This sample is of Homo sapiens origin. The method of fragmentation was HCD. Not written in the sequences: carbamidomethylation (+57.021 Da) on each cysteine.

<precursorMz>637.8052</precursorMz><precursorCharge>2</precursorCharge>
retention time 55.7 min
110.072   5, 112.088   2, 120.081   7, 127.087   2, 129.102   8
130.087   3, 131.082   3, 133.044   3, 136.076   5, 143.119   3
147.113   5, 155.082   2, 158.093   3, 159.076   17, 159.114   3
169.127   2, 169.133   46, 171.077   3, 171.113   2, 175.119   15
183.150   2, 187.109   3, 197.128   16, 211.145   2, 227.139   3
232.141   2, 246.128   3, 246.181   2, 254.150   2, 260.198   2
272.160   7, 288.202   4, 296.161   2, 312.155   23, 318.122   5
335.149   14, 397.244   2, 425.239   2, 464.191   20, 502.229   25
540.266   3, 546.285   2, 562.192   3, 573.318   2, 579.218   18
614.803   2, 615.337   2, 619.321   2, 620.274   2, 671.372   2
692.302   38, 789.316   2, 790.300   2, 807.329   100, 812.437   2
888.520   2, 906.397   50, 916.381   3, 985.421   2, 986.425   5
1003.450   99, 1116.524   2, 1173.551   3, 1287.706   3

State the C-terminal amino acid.
Arginine (R).

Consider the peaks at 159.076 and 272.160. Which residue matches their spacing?
With a residue mass of 113.084, leucine or isoleucine (L/I) matches the gap of 113.084.

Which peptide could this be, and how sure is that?
- TGLPVDIDECR | 99%

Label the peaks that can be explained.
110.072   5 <unassigned>, 112.088   2 <immonium R-NH3>, 120.081   7 <unassigned>, 127.087   2 <unassigned>, 129.102   8 <unassigned>
130.087   3 <unassigned>, 131.082   3 <a2>, 133.044   3 <immonium C(cam)>, 136.076   5 <unassigned>, 143.119   3 <int. GL-CO>
147.113   5 <unassigned>, 155.082   2 <unassigned>, 158.093   3 <y1-NH3>, 159.076   17 <b2>, 159.114   3 <unassigned>
169.127   2 <unassigned>, 169.133   46 <int. PV-CO>, 171.077   3 <unassigned>, 171.113   2 <int. GL>, 175.119   15 <y1>
183.150   2 <int. LP-CO>, 187.109   3 <unassigned>, 197.128   16 <int. PV>, 211.145   2 <int. LP>, 227.139   3 <unassigned>
232.141   2 <unassigned>, 246.128   3 <unassigned>, 246.181   2 <unassigned>, 254.150   2 <b3-H2O>, 260.198   2 <unassigned>
272.160   7 <b3>, 288.202   4 <unassigned>, 296.161   2 <unassigned>, 312.155   23 <int. PVD>, 318.122   5 <y2-NH3>
335.149   14 <y2>, 397.244   2 <unassigned>, 425.239   2 <int. LPVD>, 464.191   20 <y3>, 502.229   25 <y8²⁺>
540.266   3 <int. PVDID>, 546.285   2 <unassigned>, 562.192   3 <y4-NH3>, 573.318   2 <unassigned>, 579.218   18 <y4>
614.803   2 <unassigned>, 615.337   2 <unassigned>, 619.321   2 <unassigned>, 620.274   2 <unassigned>, 671.372   2 <unassigned>
692.302   38 <y5>, 789.316   2 <y6-H2O>, 790.300   2 <y6-NH3>, 807.329   100 <y6>, 812.437   2 <unassigned>
888.520   2 <unassigned>, 906.397   50 <y7>, 916.381   3 <unassigned>, 985.421   2 <unassigned>, 986.425   5 <y8-NH3>
1003.450   99 <y8>, 1116.524   2 <y9>, 1173.551   3 <y10>, 1287.706   3 <unassigned>

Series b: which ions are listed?
b2 and b3.

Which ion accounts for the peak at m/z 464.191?
Peak m/z 464.191 -> y3: the last 3 residues (ECR), charge 1+.

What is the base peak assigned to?
The peak at m/z 807.329 belongs to y6, i.e. the last 6 residues (DIDECR), charge 1+.